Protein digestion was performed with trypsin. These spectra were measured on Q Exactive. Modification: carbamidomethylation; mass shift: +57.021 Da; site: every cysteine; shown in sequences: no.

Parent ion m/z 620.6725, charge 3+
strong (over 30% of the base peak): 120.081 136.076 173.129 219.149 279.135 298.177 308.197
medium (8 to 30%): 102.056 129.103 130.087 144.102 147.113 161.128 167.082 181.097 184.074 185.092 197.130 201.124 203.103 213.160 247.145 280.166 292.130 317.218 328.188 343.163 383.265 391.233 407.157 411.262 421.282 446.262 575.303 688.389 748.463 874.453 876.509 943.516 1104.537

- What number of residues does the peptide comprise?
  Peptide length = 17 residues.

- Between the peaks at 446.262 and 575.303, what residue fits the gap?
  A residue mass of 129.043, that of glutamate (E), matches the observed gap of 129.041.

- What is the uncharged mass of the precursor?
  Mass (neutral) 1858.996 Da, computed as (m/z − 1.00728) × 3.

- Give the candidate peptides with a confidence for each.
  1. FVPSLLVTEGEIEEGLK | 99%

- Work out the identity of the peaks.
  - imm F, 120.081
- a2, 219.149
- int(PSL), 298.177
- y8, 874.453
- int(PSL-H2O), 280.166
- y6, 688.389
- int(PSLL), 411.262
- y5, 575.303
- y3, 317.218
- y4, 446.262
- y1, 147.113
- y1-H2O, 129.103
- b2, 247.145
- imm E, 102.056
- y10, 1104.537
- y1-NH3, 130.087

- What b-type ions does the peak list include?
  b2.

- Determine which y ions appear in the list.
  y1, y3, y4, y5, y6, y8 and y10.

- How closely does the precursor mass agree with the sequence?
  Computed m/z 620.6715, giving +1.5 ppm error.